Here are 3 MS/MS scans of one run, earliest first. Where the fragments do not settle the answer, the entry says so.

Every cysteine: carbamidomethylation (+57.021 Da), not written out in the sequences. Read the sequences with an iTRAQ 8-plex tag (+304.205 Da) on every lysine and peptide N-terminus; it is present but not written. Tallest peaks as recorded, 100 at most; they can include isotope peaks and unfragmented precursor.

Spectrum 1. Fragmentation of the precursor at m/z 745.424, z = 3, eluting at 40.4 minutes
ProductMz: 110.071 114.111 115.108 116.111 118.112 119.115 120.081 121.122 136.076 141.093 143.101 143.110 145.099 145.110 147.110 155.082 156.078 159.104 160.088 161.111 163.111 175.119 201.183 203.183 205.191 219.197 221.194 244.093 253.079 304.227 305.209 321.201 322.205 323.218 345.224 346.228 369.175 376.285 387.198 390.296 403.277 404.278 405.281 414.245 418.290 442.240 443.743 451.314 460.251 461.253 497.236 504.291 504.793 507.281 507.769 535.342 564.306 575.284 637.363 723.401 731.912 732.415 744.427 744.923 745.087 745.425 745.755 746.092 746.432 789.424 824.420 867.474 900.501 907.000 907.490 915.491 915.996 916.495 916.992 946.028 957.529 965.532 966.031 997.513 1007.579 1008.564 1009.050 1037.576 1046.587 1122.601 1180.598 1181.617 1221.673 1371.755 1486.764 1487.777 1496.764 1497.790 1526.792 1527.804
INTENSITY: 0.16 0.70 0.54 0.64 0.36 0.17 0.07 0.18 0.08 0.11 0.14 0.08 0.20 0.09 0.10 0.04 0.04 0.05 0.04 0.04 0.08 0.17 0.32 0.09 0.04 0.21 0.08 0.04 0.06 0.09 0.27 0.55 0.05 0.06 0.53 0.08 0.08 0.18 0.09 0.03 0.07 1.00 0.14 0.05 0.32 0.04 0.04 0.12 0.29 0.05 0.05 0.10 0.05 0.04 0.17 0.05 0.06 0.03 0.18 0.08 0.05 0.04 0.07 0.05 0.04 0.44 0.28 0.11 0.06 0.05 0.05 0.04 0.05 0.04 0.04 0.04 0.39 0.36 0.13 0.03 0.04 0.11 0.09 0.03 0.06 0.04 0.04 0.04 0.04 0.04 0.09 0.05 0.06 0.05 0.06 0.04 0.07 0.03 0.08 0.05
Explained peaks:
114.11 reporter
115.11 reporter
116.11 reporter
118.11 reporter
119.12 reporter
121.12 reporter
175.12 y1
345.22 y3
346.23 y3 isotope
369.18 int. PGVD
376.29 a1
404.28 b1
405.28 b1 isotope
442.24 y4-H2O
460.25 y4
461.25 y4 isotope
497.24 int. PGVDQ
504.29 y6(2+)
504.79 y6(2+) isotope
575.28 y5
723.40 y10-NH3(2+)
731.91 y10(2+)
732.42 y10(2+) isotope
745.43 prec(3+)
745.76 prec(3+) isotope
746.09 prec(3+) 2nd isotope
746.43 prec(3+) 3rd isotope
789.42 y11(2+)
867.47 y13(2+)
900.50 b6
907.49 y14-NH3(2+)
916.00 y14(2+)
916.50 y14(2+) isotope
916.99 y14(2+) 2nd isotope
1007.58 y6
1122.60 y7
1221.67 y8
Top candidate: VPGVDQIVDKDN[Deamidated]GIR
Conf.: 99%
Runners-up: none
Elemental formula: C83[13C]14H164N26[15N]2O31
Cleavages seen: 12 of 14
Stretches of unproven order: G3-V4, G13-I14

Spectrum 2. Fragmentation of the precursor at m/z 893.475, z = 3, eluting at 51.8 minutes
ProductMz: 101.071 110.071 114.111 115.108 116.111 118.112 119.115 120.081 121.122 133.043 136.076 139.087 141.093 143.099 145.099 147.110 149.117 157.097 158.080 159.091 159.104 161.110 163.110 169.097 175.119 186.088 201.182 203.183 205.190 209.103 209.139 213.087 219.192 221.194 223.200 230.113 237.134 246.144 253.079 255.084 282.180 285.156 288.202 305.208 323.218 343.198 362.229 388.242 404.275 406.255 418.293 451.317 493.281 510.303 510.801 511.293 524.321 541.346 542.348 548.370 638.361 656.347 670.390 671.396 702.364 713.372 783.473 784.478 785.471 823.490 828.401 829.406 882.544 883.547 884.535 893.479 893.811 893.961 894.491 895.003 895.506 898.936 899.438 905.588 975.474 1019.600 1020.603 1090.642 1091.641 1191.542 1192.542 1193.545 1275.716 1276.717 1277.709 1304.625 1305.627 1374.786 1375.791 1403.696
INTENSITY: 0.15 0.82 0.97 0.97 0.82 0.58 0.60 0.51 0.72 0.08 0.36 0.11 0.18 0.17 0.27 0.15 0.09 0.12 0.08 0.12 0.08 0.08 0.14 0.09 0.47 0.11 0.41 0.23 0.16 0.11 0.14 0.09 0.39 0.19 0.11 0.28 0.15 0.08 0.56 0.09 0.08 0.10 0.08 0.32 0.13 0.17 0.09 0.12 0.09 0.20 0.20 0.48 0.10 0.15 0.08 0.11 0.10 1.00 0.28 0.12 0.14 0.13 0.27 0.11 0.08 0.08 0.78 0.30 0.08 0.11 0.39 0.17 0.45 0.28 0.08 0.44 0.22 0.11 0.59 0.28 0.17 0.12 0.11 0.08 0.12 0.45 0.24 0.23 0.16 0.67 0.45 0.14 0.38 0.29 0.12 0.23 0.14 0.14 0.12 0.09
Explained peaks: no assignments
Top candidate: unknown

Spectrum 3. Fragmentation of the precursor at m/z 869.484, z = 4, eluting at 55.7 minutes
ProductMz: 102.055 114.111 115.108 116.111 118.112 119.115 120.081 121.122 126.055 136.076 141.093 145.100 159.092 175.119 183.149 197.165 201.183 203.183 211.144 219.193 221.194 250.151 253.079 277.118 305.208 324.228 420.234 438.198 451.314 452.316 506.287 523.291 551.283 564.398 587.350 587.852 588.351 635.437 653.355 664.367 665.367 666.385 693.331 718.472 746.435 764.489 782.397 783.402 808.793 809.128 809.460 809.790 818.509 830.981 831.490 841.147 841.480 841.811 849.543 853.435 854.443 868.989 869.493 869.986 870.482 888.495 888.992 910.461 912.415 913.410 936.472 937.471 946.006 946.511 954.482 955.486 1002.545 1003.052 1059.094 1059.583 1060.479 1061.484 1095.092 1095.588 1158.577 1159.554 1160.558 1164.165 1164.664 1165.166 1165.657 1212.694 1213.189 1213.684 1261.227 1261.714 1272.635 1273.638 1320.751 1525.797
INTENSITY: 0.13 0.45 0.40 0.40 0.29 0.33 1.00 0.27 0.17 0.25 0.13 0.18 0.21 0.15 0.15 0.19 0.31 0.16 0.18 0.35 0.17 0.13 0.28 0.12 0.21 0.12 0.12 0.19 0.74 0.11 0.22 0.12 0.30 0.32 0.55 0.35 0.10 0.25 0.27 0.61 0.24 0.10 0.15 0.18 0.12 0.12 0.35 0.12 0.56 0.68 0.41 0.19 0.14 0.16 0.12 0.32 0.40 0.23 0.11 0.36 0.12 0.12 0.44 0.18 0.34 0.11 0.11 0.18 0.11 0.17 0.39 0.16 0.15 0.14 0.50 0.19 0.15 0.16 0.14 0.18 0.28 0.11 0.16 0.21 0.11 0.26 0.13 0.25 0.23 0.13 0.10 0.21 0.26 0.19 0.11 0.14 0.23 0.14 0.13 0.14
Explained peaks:
102.06 Imm-E
114.11 reporter
115.11 reporter
116.11 reporter
118.11 reporter
119.12 reporter
121.12 reporter
175.12 y1
324.23 int. PIL
506.29 b2
653.36 b3
782.40 b4
783.40 b4 isotope
808.79 y19(3+)
809.13 y19(3+) isotope
809.46 y19(3+) 2nd isotope
809.79 y19(3+) 3rd isotope
830.98 y12(2+)
831.49 y12(2+) isotope
841.15 y20(3+)
841.48 y20(3+) isotope
841.81 y20(3+) 2nd isotope
849.54 y4
853.44 b5
854.44 b5 isotope
888.50 y13(2+)
888.99 y13(2+) isotope
936.47 b6-H2O
937.47 b6-H2O isotope
946.01 y14(2+)
946.51 y14(2+) isotope
954.48 b6
955.49 b6 isotope
1002.55 y15(2+)
1003.05 y15(2+) isotope
1059.09 y16(2+)
1164.17 y18(2+)
1164.66 y18(2+) isotope
1165.17 y18(2+) 2nd isotope
1212.69 y19(2+)
1213.19 y19(2+) isotope
1213.68 y19(2+) 2nd isotope
1320.75 y8
Top candidate: SNFEATPPPILIDN[Deamidated]GLAVLENDKIER
Conf.: 95%
Runners-up: none
Elemental formula: C141[13C]14H252N38[15N]2O49
Cleavages seen: 15 of 25
Stretches of unproven order: S1-N2, P9-I10, G15-V18, L19-D22, K23-E25

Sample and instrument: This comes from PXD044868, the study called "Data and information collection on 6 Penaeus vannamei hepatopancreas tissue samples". Origin (species): Penaeus vannamei. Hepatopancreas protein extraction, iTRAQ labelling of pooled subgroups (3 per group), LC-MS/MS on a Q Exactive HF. Sample conditions: material: hepatopancreas; treatment: white spot syndrome virus infection; time: 12 h post infection. Digestion enzyme: trypsin. Instrument | Q Exactive HF.